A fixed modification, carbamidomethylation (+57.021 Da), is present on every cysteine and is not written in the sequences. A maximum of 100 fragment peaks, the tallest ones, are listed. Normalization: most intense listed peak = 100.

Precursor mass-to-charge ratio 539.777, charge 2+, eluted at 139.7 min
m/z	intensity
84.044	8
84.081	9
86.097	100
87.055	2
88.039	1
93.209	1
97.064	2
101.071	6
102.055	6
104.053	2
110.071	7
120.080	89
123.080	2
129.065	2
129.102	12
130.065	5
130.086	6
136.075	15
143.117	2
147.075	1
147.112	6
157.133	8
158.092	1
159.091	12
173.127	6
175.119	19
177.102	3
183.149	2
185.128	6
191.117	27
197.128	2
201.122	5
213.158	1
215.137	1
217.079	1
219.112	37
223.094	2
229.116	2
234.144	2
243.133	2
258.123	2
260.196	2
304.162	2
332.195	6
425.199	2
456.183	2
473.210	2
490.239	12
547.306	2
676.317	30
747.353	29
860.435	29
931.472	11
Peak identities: 175.12 [y1] | 304.16 [y2] | 490.24 [y3] | 676.32 [y4] | 747.35 [y5] | 860.44 [y6] | 931.47 [y7] | 219.11 [b2] | 332.20 [b3] | 158.09 [y1-NH3] | 473.21 [y3-NH3] | 191.12 [a2] | 157.13 [int. AL-CO] | 185.13 [int. AL] | 258.12 [int. AW] | 84.04 [immonium E-H2O] | 86.10 [immonium L/I] | 102.06 [immonium E] | 120.08 [immonium F] | 159.09 [immonium W]
Proposed peptides:
#1 FALAWWER (prob. 99%)
Modifications: none | Matched intensity: 79% | Backbone bonds with an ion: 7 of 7 | From protein: SRC kinase signaling inhibitor 1 (Srcin1, Q9QWI6) | Organism: Mus musculus | Neutral mass: 1077.539 Da

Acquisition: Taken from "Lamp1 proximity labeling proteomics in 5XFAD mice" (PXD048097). The sample originates from Mus musculus. Sample conditions: treatment: proximity labeling with Lamp1 bait. Digestion was done with trypsin. Mass spectrometer Q Exactive, fragmentation HCD.